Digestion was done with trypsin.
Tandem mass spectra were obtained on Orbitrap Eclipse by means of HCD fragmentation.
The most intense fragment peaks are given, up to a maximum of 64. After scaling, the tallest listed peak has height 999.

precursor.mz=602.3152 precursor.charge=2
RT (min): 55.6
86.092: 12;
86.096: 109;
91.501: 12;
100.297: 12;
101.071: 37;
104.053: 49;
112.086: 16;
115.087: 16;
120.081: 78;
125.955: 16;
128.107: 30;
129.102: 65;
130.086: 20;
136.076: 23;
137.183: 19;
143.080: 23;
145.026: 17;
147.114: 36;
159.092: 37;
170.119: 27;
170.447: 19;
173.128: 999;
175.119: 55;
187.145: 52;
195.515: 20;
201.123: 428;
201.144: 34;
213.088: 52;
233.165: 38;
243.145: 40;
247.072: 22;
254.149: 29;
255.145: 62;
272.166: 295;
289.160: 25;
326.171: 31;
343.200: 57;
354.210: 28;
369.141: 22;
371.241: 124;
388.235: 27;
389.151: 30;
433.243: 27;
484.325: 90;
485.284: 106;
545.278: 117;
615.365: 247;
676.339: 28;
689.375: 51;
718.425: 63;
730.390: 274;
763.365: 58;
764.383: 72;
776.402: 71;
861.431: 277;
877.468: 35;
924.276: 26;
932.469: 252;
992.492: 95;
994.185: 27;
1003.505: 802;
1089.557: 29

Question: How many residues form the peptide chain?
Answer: Its length is 11 residues.

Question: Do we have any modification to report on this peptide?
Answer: No, nothing to report.

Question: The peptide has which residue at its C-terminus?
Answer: That is arginine (R).

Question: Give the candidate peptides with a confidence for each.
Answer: TVAAMDMLVPR, firm

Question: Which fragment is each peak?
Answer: 86.096 -> immonium L/I, 104.053 -> immonium M, 112.086 -> immonium R-NH3, 115.087 -> int(AA-CO), 143.080 -> int(AA), 173.128 -> a_2, 175.119 -> y_1, 201.123 -> b_2, 254.149 -> b_3-H2O, 255.145 -> y_2-NH3, 343.200 -> b_4, 354.210 -> y_3-NH3, 371.241 -> y_3, 389.151 -> int(AAMD), 484.325 -> y_4, 615.365 -> y_5, 730.390 -> y_6, 861.431 -> y_7, 1003.505 -> y_9

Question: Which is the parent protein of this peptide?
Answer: Asparagine--tRNA ligase, chloroplastic/mitochondrial (SYNO, O48593), residues 477 to 487; number of other genes with the same peptide: 5.

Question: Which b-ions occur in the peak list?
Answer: b2 and b4.